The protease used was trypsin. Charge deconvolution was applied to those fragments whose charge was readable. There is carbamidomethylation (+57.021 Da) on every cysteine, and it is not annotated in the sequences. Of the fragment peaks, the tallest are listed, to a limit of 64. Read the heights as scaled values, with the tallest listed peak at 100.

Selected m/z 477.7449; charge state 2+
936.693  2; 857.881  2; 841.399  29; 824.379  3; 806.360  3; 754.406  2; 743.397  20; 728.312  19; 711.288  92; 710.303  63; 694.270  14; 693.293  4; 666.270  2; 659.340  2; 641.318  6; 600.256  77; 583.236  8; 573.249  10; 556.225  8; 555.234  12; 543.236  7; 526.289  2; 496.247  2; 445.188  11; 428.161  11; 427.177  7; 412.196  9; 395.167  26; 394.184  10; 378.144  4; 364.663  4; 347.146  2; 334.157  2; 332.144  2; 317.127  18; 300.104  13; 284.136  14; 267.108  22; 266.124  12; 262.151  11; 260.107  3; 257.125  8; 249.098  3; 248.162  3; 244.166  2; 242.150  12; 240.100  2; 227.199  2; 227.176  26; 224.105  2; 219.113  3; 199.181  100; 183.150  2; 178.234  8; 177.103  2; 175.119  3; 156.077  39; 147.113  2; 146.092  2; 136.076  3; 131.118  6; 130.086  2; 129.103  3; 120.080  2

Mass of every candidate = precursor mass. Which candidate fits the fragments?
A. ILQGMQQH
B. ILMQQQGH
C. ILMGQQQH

ILQGMQQH (A). Matched ions (b and y): 9 for A, 5 for B and 7 for C.

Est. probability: 99%
Explained peaks:
156.077 y1
199.181 a2
227.176 b2
242.150 internal LQ
257.125 internal QQ
260.107 internal MQ
266.124 y2-H2O
267.108 y2-NH3
284.136 y2
317.127 internal QGM
364.663 y6^2
394.184 y3-H2O
395.167 y3-NH3
412.196 y3
445.188 internal QGMQ
543.236 y4
583.236 y5-NH3
600.256 y5
711.288 y6-NH3
728.312 y6
824.379 y7-NH3
841.399 y7